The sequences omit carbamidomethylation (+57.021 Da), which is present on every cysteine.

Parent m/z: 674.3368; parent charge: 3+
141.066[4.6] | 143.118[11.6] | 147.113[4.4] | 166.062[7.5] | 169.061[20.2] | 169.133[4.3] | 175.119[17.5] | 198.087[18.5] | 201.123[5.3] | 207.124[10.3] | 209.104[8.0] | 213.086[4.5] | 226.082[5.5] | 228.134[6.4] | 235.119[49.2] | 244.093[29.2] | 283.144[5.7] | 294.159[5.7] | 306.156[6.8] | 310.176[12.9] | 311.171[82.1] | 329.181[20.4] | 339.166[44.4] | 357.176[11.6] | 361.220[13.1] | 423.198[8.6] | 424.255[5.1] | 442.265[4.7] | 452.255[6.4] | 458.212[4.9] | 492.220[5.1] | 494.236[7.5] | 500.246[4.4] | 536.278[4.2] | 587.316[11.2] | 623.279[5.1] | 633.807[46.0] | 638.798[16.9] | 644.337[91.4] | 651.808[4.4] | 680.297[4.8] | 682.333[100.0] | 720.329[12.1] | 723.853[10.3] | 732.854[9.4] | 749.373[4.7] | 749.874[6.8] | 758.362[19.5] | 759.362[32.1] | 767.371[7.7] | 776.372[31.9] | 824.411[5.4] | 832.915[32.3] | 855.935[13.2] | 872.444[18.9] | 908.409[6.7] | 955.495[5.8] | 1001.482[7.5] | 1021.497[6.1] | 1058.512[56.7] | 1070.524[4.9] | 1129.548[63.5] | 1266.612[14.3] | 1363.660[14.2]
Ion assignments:
169.061 → b2-H2O+
175.119 → y1+
201.123 → int. LS
207.124 → int. PH-CO
209.104 → int. HA
226.082 → b3-H2O+
228.134 → int. GGL
235.119 → int. PH
244.093 → b3+
294.159 → y5++
306.156 → int. PHA
329.181 → a4+
339.166 → b4-H2O+
357.176 → b4+
361.220 → y3+
423.198 → int. STPH
452.255 → b5-H2O+
492.220 → int. PHAGE
587.316 → y5+
633.807 → y12++
644.337 → y6+
682.333 → y13++
723.853 → y14-H2O++
732.854 → y14++
759.362 → y7+
767.371 → y15-H2O++
776.372 → y15++
832.915 → y16++
872.444 → y8+
1001.482 → y9+
1058.512 → y10+
1129.548 → y11+
1266.612 → y12+
1363.660 → y13+
Leading candidate: EGGLLSTPHAGELDGPESVR
Reliability: 99%
Mods: none
Elemental formula: C85H137N25O32
Error: +1.2 ppm
Cleavages seen: 15 of 19
Precursor neutral mass: 2019.989 Da
Residues whose order the peaks leave open: E1-G3, P16-E17, S18-V19

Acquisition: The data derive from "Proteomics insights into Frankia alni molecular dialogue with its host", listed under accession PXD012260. Sample organism: Frankia alni ACN14a. Digestion was done with trypsin. Measured on Q Exactive.